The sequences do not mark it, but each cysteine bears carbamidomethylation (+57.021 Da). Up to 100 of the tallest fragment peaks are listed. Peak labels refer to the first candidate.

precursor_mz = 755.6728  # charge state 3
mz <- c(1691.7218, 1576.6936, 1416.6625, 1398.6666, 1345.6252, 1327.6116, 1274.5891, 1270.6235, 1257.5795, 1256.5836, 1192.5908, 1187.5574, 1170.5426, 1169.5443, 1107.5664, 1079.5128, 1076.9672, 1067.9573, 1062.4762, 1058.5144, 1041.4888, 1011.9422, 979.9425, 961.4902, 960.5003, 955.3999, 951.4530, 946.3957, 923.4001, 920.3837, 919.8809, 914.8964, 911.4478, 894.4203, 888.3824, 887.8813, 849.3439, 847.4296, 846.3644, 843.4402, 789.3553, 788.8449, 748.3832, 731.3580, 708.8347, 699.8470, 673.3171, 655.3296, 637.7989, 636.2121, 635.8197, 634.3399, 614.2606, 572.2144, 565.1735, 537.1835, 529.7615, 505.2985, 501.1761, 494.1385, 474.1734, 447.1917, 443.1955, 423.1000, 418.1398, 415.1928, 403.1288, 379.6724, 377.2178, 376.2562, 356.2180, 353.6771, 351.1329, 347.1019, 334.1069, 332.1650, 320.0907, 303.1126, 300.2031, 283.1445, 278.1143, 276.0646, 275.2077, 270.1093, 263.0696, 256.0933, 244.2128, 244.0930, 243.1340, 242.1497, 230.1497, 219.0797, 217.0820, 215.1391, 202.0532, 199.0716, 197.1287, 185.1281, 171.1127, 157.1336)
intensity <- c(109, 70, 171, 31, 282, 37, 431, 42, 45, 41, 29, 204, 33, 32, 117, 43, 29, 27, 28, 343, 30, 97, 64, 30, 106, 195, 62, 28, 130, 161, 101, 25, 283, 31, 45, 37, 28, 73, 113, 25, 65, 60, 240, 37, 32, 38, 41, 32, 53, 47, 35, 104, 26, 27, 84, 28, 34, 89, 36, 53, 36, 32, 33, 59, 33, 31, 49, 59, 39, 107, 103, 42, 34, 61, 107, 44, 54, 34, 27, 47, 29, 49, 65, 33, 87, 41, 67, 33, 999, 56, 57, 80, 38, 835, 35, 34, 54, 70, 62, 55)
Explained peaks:
  275.21 y2 +KK
  376.26 y3 +T
  505.30 y4 +E
  634.34 y5 +E
  748.38 y6 +N
  911.45 y7 +Y
  1058.51 y8 +F
  529.76 y8(2+)
  1187.56 y9 +E
  1274.59 y10 +S
  637.80 y10(2+)
  1345.63 y11 +A
  673.32 y11(2+)
  1416.66 y12 +A
  708.83 y12(2+)
  1576.69 y13 +C
  788.84 y13(2+)
  1691.72 y14 +D
  846.36 y14(2+)
  919.88 y15(2+) +M[Oxidation]
  955.40 y16(2+) +A
  1011.94 y17(2+) +I
  243.13 b2 +IE
  356.22 b3 +I
  849.34 b7
  920.38 b8 +A
  731.36 y6-17
  894.42 y7-17
  1041.49 y8-17
  1169.54 y9-18
  1256.58 y10-18
  1327.61 y11-18
  887.88 y15-64(2+)
  923.40 y16-64(2+)
  946.40 y16-18(2+)
  979.94 y17-64(2+)
  1067.96 y18-17(2+)
  215.14 a2
  157.13 int. IA-28
  185.13 int. IA
  199.07 int. SE-18
  217.08 int. SE
  219.08 int. AM[Oxidation]
  230.15 int. TK
  244.09 int. NE
  263.07 int. M[Oxidation]D
  276.06 int. DC
  278.11 int. YN
  303.11 int. CAA
  332.17 int. IAM[Oxidation]
  334.11 int. AM[Oxidation]D
  347.10 int. DCA
  418.14 int. DCAA
  423.10 int. M[Oxidation]DC
  447.19 int. IAM[Oxidation]D
  494.14 int. AM[Oxidation]DC
  888.38 y15-64(2+) isotope
  1170.54 y9-18 isotope
  1257.58 y10-18 isotope
Possible identities:
1) IEIAM[Oxidation]DCAASEFYNEETKK (prob. 99%)
Theoretical neutral mass: 2263.9977 Da
Matched intensity: 79%
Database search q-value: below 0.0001
Order taken from the database: I1-E2

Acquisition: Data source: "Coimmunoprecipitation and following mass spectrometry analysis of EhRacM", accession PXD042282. This sample is of Entamoeba histolytica HM-1:IMSS origin. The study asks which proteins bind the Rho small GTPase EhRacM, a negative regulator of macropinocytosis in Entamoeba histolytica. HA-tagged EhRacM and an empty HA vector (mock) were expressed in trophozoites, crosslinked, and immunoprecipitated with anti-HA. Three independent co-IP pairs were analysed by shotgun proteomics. Enzyme used for proteolysis: trypsin. The peptides were measured on Orbitrap Fusion Lumos.